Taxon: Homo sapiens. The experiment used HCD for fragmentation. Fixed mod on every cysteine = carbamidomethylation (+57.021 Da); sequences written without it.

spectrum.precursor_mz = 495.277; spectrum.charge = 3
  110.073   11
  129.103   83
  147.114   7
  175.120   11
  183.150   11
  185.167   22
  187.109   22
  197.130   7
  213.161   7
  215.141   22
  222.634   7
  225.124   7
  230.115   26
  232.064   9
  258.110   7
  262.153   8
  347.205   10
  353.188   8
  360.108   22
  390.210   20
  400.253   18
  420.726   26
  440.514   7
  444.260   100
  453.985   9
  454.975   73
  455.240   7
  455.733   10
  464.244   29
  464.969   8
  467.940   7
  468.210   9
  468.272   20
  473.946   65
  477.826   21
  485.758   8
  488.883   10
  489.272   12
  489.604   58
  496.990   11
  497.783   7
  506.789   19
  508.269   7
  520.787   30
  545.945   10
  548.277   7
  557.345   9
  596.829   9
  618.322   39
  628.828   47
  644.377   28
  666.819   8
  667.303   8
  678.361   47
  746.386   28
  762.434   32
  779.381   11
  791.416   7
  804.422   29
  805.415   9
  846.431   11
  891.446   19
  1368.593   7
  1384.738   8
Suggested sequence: KVLQSHM(ox)SLPATR (confident, 99%)
Modifications: oxidation on M7; Elemental formula: C63H110N20O19S; Calculated monoisotopic mass: 1482.7977 Da; From protein: AP-1 complex subunit gamma-like 2 (AP1G2, O75843); Location: 512-524
Assigned peaks: 110.073 (imm H) | 175.120 (y1+) | 222.634 (y4++) | 347.205 (y3+) | 420.726 (b7++) | 444.260 (y4+) | 455.240 (b8-H2O++) | 455.733 (b8-NH3++) | 464.244 (b8++) | 473.946 (prec-CH4SO+++) | 489.272 (prec-H2O+++) | 489.604 (prec-NH3+++) | 520.787 (b9++) | 557.345 (y5+) | 596.829 (y11-CH4SO++) | 628.828 (y11++) | 644.377 (y6+) | 678.361 (y12++) | 791.416 (y7+)